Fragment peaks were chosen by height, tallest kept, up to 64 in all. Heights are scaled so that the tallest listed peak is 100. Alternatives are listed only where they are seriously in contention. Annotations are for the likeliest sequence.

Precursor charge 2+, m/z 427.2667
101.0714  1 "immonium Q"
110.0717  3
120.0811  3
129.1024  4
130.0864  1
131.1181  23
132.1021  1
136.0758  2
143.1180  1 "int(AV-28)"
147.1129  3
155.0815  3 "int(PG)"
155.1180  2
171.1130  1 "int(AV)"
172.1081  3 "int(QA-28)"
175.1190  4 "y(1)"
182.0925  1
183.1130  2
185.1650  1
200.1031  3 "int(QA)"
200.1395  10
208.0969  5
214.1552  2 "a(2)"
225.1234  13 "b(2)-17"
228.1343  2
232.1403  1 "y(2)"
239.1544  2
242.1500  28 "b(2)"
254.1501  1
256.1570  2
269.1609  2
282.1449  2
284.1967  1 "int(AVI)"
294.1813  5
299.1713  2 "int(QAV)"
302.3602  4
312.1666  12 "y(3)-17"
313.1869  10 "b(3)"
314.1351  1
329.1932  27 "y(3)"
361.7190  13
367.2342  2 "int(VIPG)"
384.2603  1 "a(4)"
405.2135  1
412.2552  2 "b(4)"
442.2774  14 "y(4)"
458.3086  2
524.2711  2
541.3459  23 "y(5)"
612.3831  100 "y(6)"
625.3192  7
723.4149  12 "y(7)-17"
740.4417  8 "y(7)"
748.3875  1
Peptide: IQAVIPGR (0.99)
Modifications: none; Chemical formula: C38H68N12O10; Monoisotopic mass: 852.5181 Da; Mass error: +0.8 ppm; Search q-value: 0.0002; Precursor neutral mass: 852.519 Da; Specificity: one end was not made by the enzyme; Residues whose order the peaks leave open: none

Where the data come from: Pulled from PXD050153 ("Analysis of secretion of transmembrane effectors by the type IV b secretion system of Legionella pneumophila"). The biological source of the sample is Legionella pneumophila. Digestion enzyme: trypsin. Run on Q Exactive, fragmented with HCD.